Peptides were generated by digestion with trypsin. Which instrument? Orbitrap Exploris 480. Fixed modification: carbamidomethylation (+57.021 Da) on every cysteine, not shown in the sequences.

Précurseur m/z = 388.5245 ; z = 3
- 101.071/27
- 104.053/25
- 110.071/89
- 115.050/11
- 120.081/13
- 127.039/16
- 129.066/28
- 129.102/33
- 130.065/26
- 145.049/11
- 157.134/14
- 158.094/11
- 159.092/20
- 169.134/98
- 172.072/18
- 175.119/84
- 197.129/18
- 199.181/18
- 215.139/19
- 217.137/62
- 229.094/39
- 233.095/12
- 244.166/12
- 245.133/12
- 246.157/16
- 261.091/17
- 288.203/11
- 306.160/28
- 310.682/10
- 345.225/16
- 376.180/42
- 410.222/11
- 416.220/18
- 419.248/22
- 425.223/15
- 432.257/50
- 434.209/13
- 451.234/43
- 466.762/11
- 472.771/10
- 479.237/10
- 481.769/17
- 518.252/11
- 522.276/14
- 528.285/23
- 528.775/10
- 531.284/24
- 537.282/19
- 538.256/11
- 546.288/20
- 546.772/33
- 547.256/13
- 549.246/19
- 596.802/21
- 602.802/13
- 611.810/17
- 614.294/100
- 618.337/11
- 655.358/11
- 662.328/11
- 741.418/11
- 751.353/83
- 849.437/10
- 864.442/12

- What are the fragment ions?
  101.071 [a2], 110.071 [imm H], 120.081 [imm F], 129.066 [b2], 158.094 [a3], 175.119 [y1], 229.094 [int(GGN)], 376.180 [y5++], 434.209 [y3-NH3], 451.234 [y3], 518.252 [y8++], 538.256 [y9-NH3++], 546.772 [y9++], 614.294 [y4], 751.353 [y5], 864.442 [y6]

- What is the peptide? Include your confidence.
  AGGNLHYFER [0.99]